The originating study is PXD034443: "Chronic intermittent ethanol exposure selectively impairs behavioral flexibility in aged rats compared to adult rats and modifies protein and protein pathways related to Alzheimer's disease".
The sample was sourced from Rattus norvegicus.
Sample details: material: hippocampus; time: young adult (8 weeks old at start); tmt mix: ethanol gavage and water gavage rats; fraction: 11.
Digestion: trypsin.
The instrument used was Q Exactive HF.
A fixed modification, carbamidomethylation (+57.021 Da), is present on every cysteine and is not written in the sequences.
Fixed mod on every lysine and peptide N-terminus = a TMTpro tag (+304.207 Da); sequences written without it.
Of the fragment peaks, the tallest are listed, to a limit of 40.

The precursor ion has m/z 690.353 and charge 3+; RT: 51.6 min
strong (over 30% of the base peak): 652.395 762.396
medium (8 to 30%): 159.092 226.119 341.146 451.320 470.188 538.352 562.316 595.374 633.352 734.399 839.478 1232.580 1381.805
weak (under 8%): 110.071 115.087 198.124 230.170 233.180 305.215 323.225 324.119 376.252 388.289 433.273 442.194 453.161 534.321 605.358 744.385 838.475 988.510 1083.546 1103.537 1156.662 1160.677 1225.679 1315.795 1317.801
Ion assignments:
451.320: y1 +K
538.352: y2 +S
595.374: y3 +G
652.395: y4 +G
838.475: y5 +W
376.252: b1 +A
433.273: b2 +G
562.316: b3 +E
633.352: b4 +A
762.396: b5 +E
744.385: b5-H2O
534.321: a3
605.358: a4
734.399: a5
198.124: PQ-CO internal
226.119: PQ internal
341.146: PQD internal
470.188: EPQD internal
159.092: immonium W
305.215: whole tag
Candidate sequences:
- AGEAEPQDEWGGSK (prob. 0.99)
Mods: only the fixed ones
Calculated monoisotopic mass: 2068.0358 Da
Matched intensity: 79%
Bond coverage: 10 of 13
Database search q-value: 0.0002
Species: Rattus norvegicus
Observed mass: 2068.037 Da
Order not fixed by the main ion series: P6-E9